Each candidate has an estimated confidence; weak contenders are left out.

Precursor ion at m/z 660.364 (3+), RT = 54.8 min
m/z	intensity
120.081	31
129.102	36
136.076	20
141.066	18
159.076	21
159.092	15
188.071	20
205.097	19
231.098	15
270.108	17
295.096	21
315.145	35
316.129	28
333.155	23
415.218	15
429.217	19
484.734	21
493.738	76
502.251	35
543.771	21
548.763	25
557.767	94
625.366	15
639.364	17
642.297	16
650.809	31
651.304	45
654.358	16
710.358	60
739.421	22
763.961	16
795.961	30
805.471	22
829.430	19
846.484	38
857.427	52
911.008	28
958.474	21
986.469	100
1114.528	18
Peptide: GTETIIDKSKAVKTVLM[Oxidation]E [fairly high]
Theoretical neutral mass: 1978.0656 Da
Intensity explained: 25%
Cleavages seen: 6 of 17
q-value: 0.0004
Source protein: Hydroxymethylglutaryl-CoA synthase, mitochondrial (HMGCS2, P54868)
Residues: 130-147
Organism: Homo sapiens
Precursor neutral mass: 1978.070 Da
Marked peaks: 141.066 (b2-H2O), 159.076 (b2), 231.098 (y2-CH4SO), 270.108 (b3-H2O), 295.096 (y2), 502.251 (b5), 625.366 (y11²⁺), 654.358 (prec-H2O³⁺), 739.421 (y13²⁺), 763.961 (y14-CH4SO²⁺), 795.961 (y14²⁺), 846.484 (y15²⁺), 911.008 (y16²⁺)

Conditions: Organism of origin: Homo sapiens. No protease was added before measurement. Instrument = Orbitrap Fusion Lumos; fragmentation = HCD.